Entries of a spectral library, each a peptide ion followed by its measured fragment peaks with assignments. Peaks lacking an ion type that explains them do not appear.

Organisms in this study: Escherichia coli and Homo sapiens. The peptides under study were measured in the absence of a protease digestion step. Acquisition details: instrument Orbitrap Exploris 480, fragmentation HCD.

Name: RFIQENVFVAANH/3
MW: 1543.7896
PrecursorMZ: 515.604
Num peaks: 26
110.071 46 imm(H)
120.081 100 imm(F)
143.118 18 internal VA-CO
156.077 41 y1
171.113 13 internal VA
219.152 16 internal VF-CO
247.145 8 internal VF
252.109 6 y2-H2O
253.092 7 y2-NH3
270.119 18 y2
341.157 14 y3
412.194 42 y4
417.262 25 b3
444.237 7 b7^2
494.234 6 y5-NH3
511.263 33 y5
545.320 32 b4
646.369 7 a5
658.330 32 y6
674.363 31 b5
760.416 8 a6
788.406 72 b6
859.482 25 a7
887.475 33 b7
1017.519 6 b8-NH3
1034.548 9 b8
Posterior probability: 0.99

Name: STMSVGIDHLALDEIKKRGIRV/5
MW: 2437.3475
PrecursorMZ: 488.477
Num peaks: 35
110.071 10 imm(H)
129.102 8 internal VG-CO
157.097 9 internal VG
159.113 49 internal SV-CO
161.092 38 a2
171.077 7 b2-H2O
187.108 12 internal SV
189.087 29 b2
191.085 14 internal MS-CO
205.101 11 internal TM-CO
219.080 12 internal MS
233.095 4 internal TM
244.130 4 internal SVG
302.116 7 b3-H2O
323.894 4 y8^3
423.197 4 internal GIDH
428.796 5 y7^2
484.875 6 precursor-H2O^5
485.075 6 precursor-NH3^5
549.859 13 y9^2
550.006 14 y14^3
588.349 14 y15^3
607.378 11 y10^2
626.041 5 y16^3
626.376 7 y16^3 isotope
645.050 100 y17^3
663.915 15 y11^2
678.074 28 y18^3
699.434 36 y12^2
707.084 47 y19^3
755.976 23 y13^2
824.503 12 y14^2
882.020 15 y15^2
967.070 9 y17^2
967.573 12 y17^2 isotope
Posterior probability: 0.99

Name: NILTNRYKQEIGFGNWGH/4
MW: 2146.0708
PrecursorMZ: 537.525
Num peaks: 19
110.071 42 imm(H)
120.081 100 imm(F)
136.076 59 imm(Y)
156.077 44 y1
159.092 10 imm(W)
171.113 6 internal IG
200.139 80 a2
213.099 24 y2
215.139 6 internal LT
228.134 14 b2
323.208 13 b3-H2O
399.178 16 y3
513.216 7 y4
553.213 5 y5-NH3
570.240 32 y5
640.655 12 y16^3
717.304 10 y6
774.330 34 y7
887.416 9 y8
Posterior probability: 0.99

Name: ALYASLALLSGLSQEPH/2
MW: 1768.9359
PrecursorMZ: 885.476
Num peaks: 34
110.071 27 imm(H)
136.076 74 imm(Y)
156.077 30 y1
157.133 17 a2
171.113 11 internal GL
173.129 14 internal SL-CO
185.129 19 b2
201.124 18 internal SL
216.098 12 internal SQ
235.120 28 y2-H2O
253.130 100 y2
343.196 12 internal ASLA
348.194 29 b3
364.164 17 y3-H2O
382.174 12 y3
419.231 12 b4
488.250 16 b5-H2O
506.260 16 b5
597.262 38 y5
601.336 24 b6-H2O
619.344 17 b6
672.371 17 b7-H2O
690.384 30 b7
710.346 12 y6
767.368 44 y7
785.461 12 b8-H2O
803.471 15 b8
854.400 67 y8
967.485 47 y9
1080.572 40 y10
1151.607 50 y11
1264.692 14 y12
1351.723 19 y13
1422.761 14 y14
Posterior probability: 0.99

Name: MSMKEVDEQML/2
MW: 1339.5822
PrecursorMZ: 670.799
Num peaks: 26
132.102 28 y1
191.085 31 a2
217.082 8 internal DE-CO
219.080 38 b2
240.098 16 internal EQ-H2O
245.077 18 internal DE
258.108 14 internal EQ
260.143 9 internal MK
263.142 78 y2
332.110 10 b3-H2O
373.137 25 internal DEQ
373.191 9 y3-H2O
411.180 11 b7^2
475.702 25 b8^2
478.216 11 b4
539.731 12 b9^2
589.247 18 b5-H2O
607.256 34 b5
706.326 54 b6
803.345 10 b7-H2O
821.352 57 b7
932.389 15 b8-H2O
950.395 62 b8
1060.442 27 b9-H2O
1061.431 24 b9-NH3
1078.453 100 b9
Posterior probability: 0.99